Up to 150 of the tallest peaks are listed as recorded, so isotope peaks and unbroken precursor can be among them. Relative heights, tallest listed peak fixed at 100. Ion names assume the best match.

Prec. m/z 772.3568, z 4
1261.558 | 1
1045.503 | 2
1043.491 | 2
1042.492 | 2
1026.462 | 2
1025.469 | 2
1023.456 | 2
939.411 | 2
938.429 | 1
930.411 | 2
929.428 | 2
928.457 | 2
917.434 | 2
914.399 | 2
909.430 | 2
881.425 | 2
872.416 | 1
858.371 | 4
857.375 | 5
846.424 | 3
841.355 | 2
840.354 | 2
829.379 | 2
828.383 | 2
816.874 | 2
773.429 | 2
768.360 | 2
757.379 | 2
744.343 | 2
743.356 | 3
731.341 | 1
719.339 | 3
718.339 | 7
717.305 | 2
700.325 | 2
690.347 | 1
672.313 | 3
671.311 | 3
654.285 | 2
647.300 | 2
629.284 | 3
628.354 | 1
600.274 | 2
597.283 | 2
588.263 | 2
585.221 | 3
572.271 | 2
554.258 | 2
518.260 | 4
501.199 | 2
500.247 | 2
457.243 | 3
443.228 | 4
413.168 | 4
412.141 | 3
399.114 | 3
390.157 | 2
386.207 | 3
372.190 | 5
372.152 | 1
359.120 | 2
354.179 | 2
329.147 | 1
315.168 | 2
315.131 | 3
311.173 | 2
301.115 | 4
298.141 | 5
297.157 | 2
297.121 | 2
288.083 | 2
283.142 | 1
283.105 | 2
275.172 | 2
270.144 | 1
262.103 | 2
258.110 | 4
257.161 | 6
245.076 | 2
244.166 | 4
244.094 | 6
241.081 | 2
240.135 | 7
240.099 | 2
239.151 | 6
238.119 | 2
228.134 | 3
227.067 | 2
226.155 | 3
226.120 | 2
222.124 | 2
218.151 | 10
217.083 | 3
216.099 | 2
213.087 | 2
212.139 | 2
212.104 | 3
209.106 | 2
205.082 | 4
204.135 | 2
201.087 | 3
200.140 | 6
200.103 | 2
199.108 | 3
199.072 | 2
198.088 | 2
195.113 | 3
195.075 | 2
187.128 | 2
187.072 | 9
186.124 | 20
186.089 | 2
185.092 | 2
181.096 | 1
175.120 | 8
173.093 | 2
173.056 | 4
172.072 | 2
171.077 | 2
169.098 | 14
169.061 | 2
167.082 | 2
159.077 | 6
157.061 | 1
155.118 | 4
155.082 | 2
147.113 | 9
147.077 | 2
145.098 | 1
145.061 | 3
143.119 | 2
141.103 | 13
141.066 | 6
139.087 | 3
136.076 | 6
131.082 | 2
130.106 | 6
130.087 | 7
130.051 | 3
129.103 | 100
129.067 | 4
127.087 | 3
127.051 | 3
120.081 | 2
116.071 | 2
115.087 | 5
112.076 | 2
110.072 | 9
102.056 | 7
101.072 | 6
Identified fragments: y2 +DA (205.082), y3 +G (262.103), y8 (718.339), y10 +AQ (917.434), y11 +Q (1045.503), y13 +TD (1261.558), y17^2 (816.874), y19^2 +EN (938.429), b2 +GK (186.124), b3 +A (257.161), b4 +D (372.190), b5 +A (443.228), b6 +G (500.247), b8 +KE (757.379), b10 +GN (928.457), b11 +N (1042.492), y2-18 (187.072), y3-18 (244.094), y4-18 (315.131), y5-18 (372.152), y6-18 (501.199), y8-18 (700.325), y9-18 (828.383), b2-17 (169.098), b3-18 (239.151), b3-17 (240.135), b4-18 (354.179), b11-17 (1025.469), b13-17^2 (597.283), internal GAG (186.089), internal ADA (258.110), internal EGN-18 (283.105), internal NPA (283.142), internal PAE (298.141), internal EGN (301.115), internal KAD (315.168), internal AEGA (329.147), internal KADA (386.207), internal QKAE (457.243), immonium Q (101.072), immonium E (102.056), b2 M+1 (187.128), y8 M+1 (719.339), y9-18 M+1 (829.379), b11 M+1 (1043.491)
Interpretation: GKADAGKEGNNPAENGDAKTDQAQKAEGAGDA selected as M+1
Certainty: 60%
Could also be: GKADAGKEGNNPAEN[+0.9840]GDAKTDQAQKAEGAGDA (prob. 25%); none of these (prob. 15%)
Either deamidation, or the instrument picked a heavier isotope.
Species: Homo sapiens

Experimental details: The sample under study is from Homo sapiens. Sample conditions: material: peripheral blood mononuclear cells; treatment: inflammatory stimulation plus dexamethasone; extract: nuclear proteins; method: Q Exactive LC-MS/MS. Spectra were acquired by HCD fragmentation.